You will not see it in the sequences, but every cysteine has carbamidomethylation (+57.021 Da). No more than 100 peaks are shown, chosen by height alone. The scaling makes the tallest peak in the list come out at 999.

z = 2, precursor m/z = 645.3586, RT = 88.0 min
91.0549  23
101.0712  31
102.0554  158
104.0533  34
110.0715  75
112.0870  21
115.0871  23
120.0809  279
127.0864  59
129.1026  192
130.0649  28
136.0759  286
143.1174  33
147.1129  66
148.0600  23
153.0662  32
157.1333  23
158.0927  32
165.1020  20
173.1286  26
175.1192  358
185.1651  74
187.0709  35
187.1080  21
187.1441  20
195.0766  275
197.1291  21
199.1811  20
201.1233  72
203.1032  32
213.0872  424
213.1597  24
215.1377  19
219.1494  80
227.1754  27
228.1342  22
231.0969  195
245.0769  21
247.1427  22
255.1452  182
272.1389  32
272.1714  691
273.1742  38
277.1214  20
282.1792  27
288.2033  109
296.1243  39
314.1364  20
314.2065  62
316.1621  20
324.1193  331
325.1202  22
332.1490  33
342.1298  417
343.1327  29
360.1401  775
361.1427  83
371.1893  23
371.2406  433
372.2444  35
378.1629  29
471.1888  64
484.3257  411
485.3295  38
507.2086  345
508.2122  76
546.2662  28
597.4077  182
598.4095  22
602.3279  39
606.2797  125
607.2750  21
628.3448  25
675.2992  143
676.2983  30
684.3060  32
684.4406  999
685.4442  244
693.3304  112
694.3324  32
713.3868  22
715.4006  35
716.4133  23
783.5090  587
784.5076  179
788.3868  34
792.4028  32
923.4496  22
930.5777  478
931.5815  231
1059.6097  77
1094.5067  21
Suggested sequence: (+42.01)-STEFVSILVPR
Match probability: 99%
Other candidates: -
Molecular formula: C59H96N14O18
Calculated monoisotopic mass: 1288.7027 Da
Matched intensity: 77%
Bond coverage: 9 of 10
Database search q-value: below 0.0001
Taxon: Dreissena polymorpha
Observed mass: 1288.703 Da
Marked peaks: 175.1192: y1 | 272.1714: y2 | 371.2406: y3 | 484.3257: y4 | 597.4077: y5 | 684.4406: y6 | 783.5090: y7 | 930.5777: y8 | 231.0969: b2 | 360.1401: b3 | 507.2086: b4 | 606.2797: b5 | 158.0927: y1-17 | 255.1452: y2-17 | 213.0872: b2-18 | 342.1298: b3-18 | 675.2992: b6-18 | 788.3868: b7-18 | 102.0554: a1 | 203.1032: a2 | 332.1490: a3 | 173.1286: int(SI-28) | 187.1080: int(VS) | 197.1291: int(VP) | 199.1811: int(IL-28) | 201.1233: int(SI) | 219.1494: int(FV-28) | 227.1754: int(IL) | 247.1427: int(FV) | 314.2065: int(SIL) | 378.1629: int(TEF) | 112.0870: imm R-17 | 120.0809: imm F | 273.1742: y2 isotope | 343.1327: b3-18 isotope | 361.1427: b3 isotope | 372.2444: y3 isotope | 485.3295: y4 isotope | 508.2122: b4 isotope | 598.4095: y5 isotope | 676.2983: b6-18 isotope | 685.4442: y6 isotope | 784.5076: y7 isotope | 931.5815: y8 isotope
Probably co-isolated: VISSILLLGNMVFQQDR, 3+, precursor 645.03. Ions: 213.1597: b2 | 546.2662: y4 | 693.3304: y5 | 792.4028: y6 | 1094.5067: y9

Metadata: Sample species: Dreissena polymorpha. The sample was digested using trypsin. The experiment used Q Exactive as its mass spectrometer.